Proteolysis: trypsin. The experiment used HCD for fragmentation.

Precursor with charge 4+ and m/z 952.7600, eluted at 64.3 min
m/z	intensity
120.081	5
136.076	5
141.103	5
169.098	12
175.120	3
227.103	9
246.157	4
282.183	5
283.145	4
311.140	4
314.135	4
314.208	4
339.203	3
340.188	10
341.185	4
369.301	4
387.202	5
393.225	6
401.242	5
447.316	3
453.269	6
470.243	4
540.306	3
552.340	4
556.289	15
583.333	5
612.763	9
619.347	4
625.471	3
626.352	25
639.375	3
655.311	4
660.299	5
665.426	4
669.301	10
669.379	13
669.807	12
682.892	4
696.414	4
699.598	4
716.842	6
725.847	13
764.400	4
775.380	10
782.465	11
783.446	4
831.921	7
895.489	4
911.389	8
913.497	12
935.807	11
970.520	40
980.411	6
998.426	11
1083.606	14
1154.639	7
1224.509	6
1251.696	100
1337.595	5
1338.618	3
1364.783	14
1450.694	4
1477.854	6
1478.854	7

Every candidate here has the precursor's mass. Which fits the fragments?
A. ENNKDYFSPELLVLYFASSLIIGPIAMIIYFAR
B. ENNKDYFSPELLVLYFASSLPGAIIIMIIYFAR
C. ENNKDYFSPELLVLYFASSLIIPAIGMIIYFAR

C, peptide ENNKDYFSPELLVLYFASSLIIPAIGMIIYFAR.

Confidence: 99%
Peaks accounted for: 175.120 [y1], 246.157 [y2], 393.225 [y3], 556.289 [y4], 669.379 [y5], 782.465 [y6], 913.497 [y7], 970.520 [y8], 1083.606 [y9], 1154.639 [y10], 1251.696 [y11], 626.352 [y11++], 1364.783 [y12], 682.892 [y12++], 1477.854 [y13], 911.389 [b7], 998.426 [b8], 1224.509 [b10], 612.763 [b10++], 1337.595 [b11], 669.301 [b11++], 1450.694 [b12], 725.847 [b12++], 775.380 [b13++], 831.921 [b14++], 980.411 [b8-H2O], 660.299 [b11-H2O++], 716.842 [b12-H2O++], 141.103 [internal PA-CO], 169.098 [internal PA], 227.103 [internal PE], 282.183 [internal IPA], 283.145 [internal YF-CO], 311.140 [internal YF], 314.135 [internal SPE], 314.208 [internal SLI], 339.203 [internal PAIG], 340.188 [internal PEL], 401.242 [internal SSLI], 453.269 [internal PELL], 470.243 [internal PAIGM], 552.340 [internal PELLV], 583.333 [internal PAIGMI], 665.426 [internal PELLVL], 120.081 [imm(F)], 136.076 [imm(Y)], 669.807 [b11++ iso1], 1478.854 [y13 iso1]